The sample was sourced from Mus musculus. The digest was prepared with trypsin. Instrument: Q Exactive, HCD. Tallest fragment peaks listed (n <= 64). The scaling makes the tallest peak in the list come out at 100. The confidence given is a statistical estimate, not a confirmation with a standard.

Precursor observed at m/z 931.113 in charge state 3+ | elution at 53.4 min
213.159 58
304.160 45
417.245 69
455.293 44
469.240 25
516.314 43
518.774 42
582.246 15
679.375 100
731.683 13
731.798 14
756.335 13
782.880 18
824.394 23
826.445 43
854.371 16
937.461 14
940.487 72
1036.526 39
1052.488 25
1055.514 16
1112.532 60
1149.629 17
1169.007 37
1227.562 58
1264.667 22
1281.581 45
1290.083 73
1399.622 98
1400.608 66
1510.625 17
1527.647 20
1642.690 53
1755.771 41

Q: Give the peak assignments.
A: y2 304.160; y3 417.245; y4 516.314; y5 679.375; y6 826.445; y7 940.487; y8 1055.514; y9 1112.532; y10 1227.562; y12 1399.622; y14 1642.690; y15 1755.771; y20(2+) 1169.007; y21(2+) 1290.083; b2 213.159; b3 455.293; b7 937.461; b7(2+) 469.240; b8(2+) 518.774; b9 1149.629; b13(2+) 782.880; y13-NH3 1510.625; y21-NH3(2+) 1281.581

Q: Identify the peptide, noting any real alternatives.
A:
1. IVK(+114.04)TDEHVIDQGDDGDNFYVIER | 99%

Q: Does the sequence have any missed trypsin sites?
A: No.

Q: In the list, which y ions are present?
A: y2, y3, y4, y5, y6, y7, y8, y9, y10, y12, y14, y15, y20 and y21.